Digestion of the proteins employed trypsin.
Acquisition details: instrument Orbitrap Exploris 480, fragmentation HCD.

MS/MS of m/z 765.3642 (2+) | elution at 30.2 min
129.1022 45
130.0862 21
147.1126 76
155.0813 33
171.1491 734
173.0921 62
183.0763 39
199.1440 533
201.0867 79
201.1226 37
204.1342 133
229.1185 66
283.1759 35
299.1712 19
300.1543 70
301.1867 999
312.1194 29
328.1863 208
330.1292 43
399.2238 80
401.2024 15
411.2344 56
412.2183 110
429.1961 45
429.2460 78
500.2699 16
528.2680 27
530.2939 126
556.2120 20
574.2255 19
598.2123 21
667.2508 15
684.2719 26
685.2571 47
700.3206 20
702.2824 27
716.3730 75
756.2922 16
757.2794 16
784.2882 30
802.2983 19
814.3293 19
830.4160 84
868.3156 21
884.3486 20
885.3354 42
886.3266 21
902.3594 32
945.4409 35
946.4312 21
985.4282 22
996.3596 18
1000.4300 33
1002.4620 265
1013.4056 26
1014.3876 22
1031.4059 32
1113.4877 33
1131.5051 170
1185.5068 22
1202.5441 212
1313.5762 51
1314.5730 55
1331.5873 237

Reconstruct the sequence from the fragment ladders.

The neutral mass calculated from the precursor m/z 765.3642 and charge 2+ is 1528.714 Da.

The y series is read from the C-terminus and starts from water plus a proton (19.018):
y1 147.1126: +128.0948 = K
y2 204.1342: +57.0216 = G
y3 301.1867: +97.0525 = P
y4 429.2460: +128.0593 = Q
y5 530.2939: +101.0479 = T
y6 716.3730: +186.0791 = W
y7 830.4160: +114.0430 = N
y8 945.4409: +115.0249 = D
y9 1002.4620: +57.0211 = G
y10 1131.5051: +129.0431 = E
y11 1202.5441: +71.0390 = A
y12 1331.5873: +129.0432 = E
From the final y ion to the whole peptide (MH+): 198.13 = maybe V + V

The b-ion series, read from the N-terminus, with a start of 1.007 (one proton):
b2 199.1440: +198.1367 = maybe V + V
b3 328.1863: +129.0423 = E
b4 399.2238: +71.0375 = A
b5 528.2680: +129.0442 = E
b7 700.3206: +172.0526 = a gap, perhaps D + G
b9 1000.4300: +300.1094 = a gap, perhaps H + Y, or N + W

Combined: <gap 198.1367>EAEGDNWTQPGK. These steps give only the mass of each gap.

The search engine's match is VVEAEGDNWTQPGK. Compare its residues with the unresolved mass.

198.1367 Da is VV, whose residues add up to 198.137.
Total: 1528.716 Da calculated, 1528.714 Da from the precursor.

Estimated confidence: 99%
Explained peaks: y1 at 147.1126; y2 at 204.1342; y3 at 301.1867; y4 at 429.2460; y5 at 530.2939; y6 at 716.3730; y7 at 830.4160; y8 at 945.4409; y9 at 1002.4620; y10 at 1131.5051; y11 at 1202.5441; y12 at 1331.5873; b2 at 199.1440; b3 at 328.1863; b4 at 399.2238; b5 at 528.2680; b7 at 700.3206; b9 at 1000.4300; y1-H2O at 129.1022; y1-NH3 at 130.0862; y3-H2O at 283.1759; y4-H2O at 411.2344; y4-NH3 at 412.2183; y9-NH3 at 985.4282; y10-H2O at 1113.4877; y11-NH3 at 1185.5068; y12-H2O at 1313.5762; a2 at 171.1491; a5 at 500.2699; int(PG) at 155.0813; int(EA-CO) at 173.0921; int(EA-H2O) at 183.0763; int(EA) at 201.0867; int(VE-CO) at 201.1226; int(VE) at 229.1185; int(VEA) at 300.1543; int(EAE-H2O) at 312.1194; int(EAE) at 330.1292; int(VEAE) at 429.1961; y12-H2O iso1 at 1314.5730